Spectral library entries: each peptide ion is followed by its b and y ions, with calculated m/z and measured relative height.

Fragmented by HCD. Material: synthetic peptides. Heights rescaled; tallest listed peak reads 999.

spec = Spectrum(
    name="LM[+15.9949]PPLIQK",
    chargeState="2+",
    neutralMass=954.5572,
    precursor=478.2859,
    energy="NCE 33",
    peaks=[(147.113,38,"y1"),(261.127,109,"b2"),(275.171,43,"y2"),(299.700,21,"y5²⁺"),(348.226,95,"y6²⁺"),(388.255,56,"y3"),(421.744,10,"y7²⁺"),(501.340,25,"y4"),(568.316,5,"b5"),(598.392,166,"y5"),(681.400,6,"b6"),(695.445,999,"y6"),(842.480,6,"y7")]
)

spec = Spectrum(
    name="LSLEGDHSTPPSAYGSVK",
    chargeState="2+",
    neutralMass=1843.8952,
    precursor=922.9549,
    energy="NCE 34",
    peaks=[(147.113,363,"y1"),(201.123,128,"b2"),(246.181,168,"y2"),(333.213,139,"y3"),(390.235,238,"y4"),(553.298,214,"y5"),(624.335,61,"y6"),(711.367,71,"y7"),(752.357,175,"b7"),(808.420,130,"y8"),(839.389,180,"b8"),(866.413,63,"y17²⁺"),(905.473,999,"y9"),(940.437,305,"b9"),(1006.520,204,"y10"),(1093.552,191,"y11"),(1230.611,103,"y12")]
)

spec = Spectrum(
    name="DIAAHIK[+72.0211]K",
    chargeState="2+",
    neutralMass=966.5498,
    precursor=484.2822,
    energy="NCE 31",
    peaks=[(147.113,346,"y1"),(229.118,978,"b2"),(299.190,262,"y4²⁺"),(300.155,370,"b3"),(311.171,35,"b6²⁺"),(334.708,212,"y5²⁺"),(347.229,383,"y2"),(370.227,575,"y6²⁺"),(411.229,17,"b7²⁺"),(426.769,140,"y7²⁺"),(460.313,185,"y3"),(508.251,70,"b5"),(597.372,243,"y4"),(621.336,112,"b6"),(668.409,317,"y5"),(739.446,999,"y6"),(821.452,41,"b7")]
)

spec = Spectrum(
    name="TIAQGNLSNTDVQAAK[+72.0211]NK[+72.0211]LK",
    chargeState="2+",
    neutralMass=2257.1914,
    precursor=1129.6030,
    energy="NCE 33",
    peaks=[(147.113,204,"y1"),(215.139,860,"b2"),(260.197,182,"y2"),(286.176,286,"b3"),(414.235,169,"b4"),(460.313,609,"y3"),(471.256,138,"b5"),(574.356,826,"y4"),(585.299,350,"b6"),(680.378,185,"y11²⁺"),(698.383,209,"b7"),(774.472,752,"y5"),(845.509,944,"y6"),(916.546,952,"y7"),(1000.506,76,"b10"),(1044.605,618,"y8"),(1143.673,503,"y9"),(1214.601,121,"b12"),(1258.700,525,"y10"),(1359.748,500,"y11"),(1473.791,497,"y12"),(1560.823,999,"y13"),(1673.907,301,"y14"),(1844.971,196,"y16")]
)

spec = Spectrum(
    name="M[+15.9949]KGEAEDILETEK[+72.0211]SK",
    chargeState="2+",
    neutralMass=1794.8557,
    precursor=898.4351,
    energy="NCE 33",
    peaks=[(147.113,262,"y1"),(234.145,443,"y2"),(276.138,590,"b2"),(333.159,208,"b3"),(434.261,729,"y3"),(462.202,218,"b4"),(533.239,87,"b5"),(563.304,279,"y4"),(662.281,103,"b6"),(664.351,668,"y5"),(777.308,203,"b7"),(793.394,550,"y6"),(824.917,320,"y14²⁺"),(890.392,245,"b8"),(906.478,686,"y7"),(1019.562,469,"y8"),(1132.519,141,"b10"),(1134.589,643,"y9"),(1263.631,522,"y10"),(1334.669,670,"y11"),(1362.609,92,"b12"),(1463.711,237,"y12"),(1520.733,999,"y13")]
)

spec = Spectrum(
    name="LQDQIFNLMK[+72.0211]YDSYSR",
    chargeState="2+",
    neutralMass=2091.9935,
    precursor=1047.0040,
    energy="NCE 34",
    peaks=[(175.119,234,"y1"),(242.150,458,"b2"),(262.151,69,"y2"),(357.177,425,"b3"),(425.214,71,"y3"),(485.235,252,"b4"),(512.246,678,"y4"),(598.320,83,"b5"),(627.273,233,"y5"),(790.337,416,"y6"),(990.453,415,"y7"),(990.462,415,"y15²⁺"),(1121.493,662,"y8"),(1234.577,358,"y9"),(1348.620,528,"y10"),(1495.689,999,"y11"),(1608.773,281,"y12"),(1736.831,62,"y13"),(1851.858,120,"y14")]
)

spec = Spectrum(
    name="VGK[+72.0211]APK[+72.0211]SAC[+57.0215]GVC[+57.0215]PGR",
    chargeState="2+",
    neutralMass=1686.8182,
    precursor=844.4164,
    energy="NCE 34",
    peaks=[(157.097,25,"b2"),(175.119,177,"y1"),(232.140,29,"y2"),(329.193,279,"y3"),(357.213,999,"b3"),(428.250,161,"b4"),(645.314,47,"y6")]
)

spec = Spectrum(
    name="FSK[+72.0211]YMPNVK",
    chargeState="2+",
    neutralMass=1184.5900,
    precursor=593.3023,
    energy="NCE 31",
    peaks=[(147.113,247,"y1"),(235.108,128,"b2"),(246.181,87,"y2"),(360.224,80,"y3"),(435.224,124,"b3"),(457.277,999,"y4"),(476.252,171,"y7²⁺"),(519.768,41,"y8²⁺"),(520.250,69,"b8²⁺"),(588.317,350,"y5"),(598.287,52,"b4"),(729.328,20,"b5"),(751.381,498,"y6"),(940.423,8,"b7"),(951.497,158,"y7"),(1038.529,141,"y8")]
)

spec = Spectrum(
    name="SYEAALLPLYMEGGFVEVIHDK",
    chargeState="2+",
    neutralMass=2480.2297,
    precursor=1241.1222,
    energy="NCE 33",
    peaks=[(147.113,146,"y1"),(251.103,310,"b2"),(380.145,296,"b3"),(399.199,266,"y3"),(451.182,156,"b4"),(512.283,259,"y4"),(522.219,554,"b5"),(611.351,168,"y5"),(635.304,299,"b6"),(740.394,177,"y6"),(748.388,89,"b7"),(867.432,131,"y15²⁺"),(1100.573,216,"y10"),(1229.616,207,"y11"),(1360.657,286,"y12"),(1523.720,170,"y13"),(1636.804,131,"y14"),(1733.857,999,"y15"),(1846.941,141,"y16")]
)

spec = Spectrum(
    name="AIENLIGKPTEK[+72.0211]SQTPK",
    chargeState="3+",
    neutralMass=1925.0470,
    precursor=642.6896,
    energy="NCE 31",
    peaks=[(147.113,820,"y1"),(185.128,999,"b2"),(244.166,526,"y2"),(314.171,124,"b3"),(345.213,162,"y3"),(380.714,4,"y6²⁺"),(428.214,289,"b4"),(473.272,137,"y4"),(495.759,40,"y8²⁺"),(541.298,286,"b5"),(544.285,700,"y9²⁺"),(560.304,287,"y5"),(583.824,63,"b11²⁺"),(636.843,678,"y11²⁺"),(654.382,42,"b6"),(693.385,611,"y12²⁺"),(727.398,20,"b13²⁺"),(749.927,299,"y13²⁺"),(760.420,191,"y6"),(806.949,291,"y14²⁺"),(871.470,342,"y15²⁺"),(889.463,53,"y7"),(890.478,80,"b16²⁺"),(990.510,68,"y8"),(1087.563,985,"y9"),(1166.642,11,"b11"),(1272.679,136,"y11"),(1385.763,39,"y12")]
)

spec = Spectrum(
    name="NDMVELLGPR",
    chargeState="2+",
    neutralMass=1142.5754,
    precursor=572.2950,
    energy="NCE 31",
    peaks=[(175.119,361,"y1"),(230.077,955,"b2"),(272.172,412,"y2"),(329.193,660,"y3"),(361.118,617,"b3"),(442.277,411,"y4"),(460.186,82,"b4"),(555.361,652,"y5"),(589.229,25,"b5"),(684.404,999,"y6"),(702.313,78,"b6"),(783.472,939,"y7"),(914.513,563,"y8"),(1029.540,117,"y9")]
)

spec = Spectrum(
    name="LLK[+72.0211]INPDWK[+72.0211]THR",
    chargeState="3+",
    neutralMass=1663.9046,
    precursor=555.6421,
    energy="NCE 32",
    peaks=[(175.119,772,"y1"),(207.116,243,"y3²⁺"),(227.175,516,"b2"),(312.178,999,"y2"),(327.713,24,"b5²⁺"),(376.239,107,"b6²⁺"),(413.226,679,"y3"),(427.292,799,"b3"),(457.728,29,"y6²⁺"),(506.254,872,"y7²⁺"),(540.376,175,"b4"),(563.275,275,"y8²⁺"),(613.342,412,"y4"),(619.817,367,"y9²⁺"),(654.419,255,"b5"),(719.875,257,"y10²⁺"),(751.471,330,"b6"),(776.418,67,"y11²⁺"),(799.421,511,"y5"),(914.448,203,"y6"),(1011.501,553,"y7"),(1125.544,493,"y8"),(1238.628,159,"y9")]
)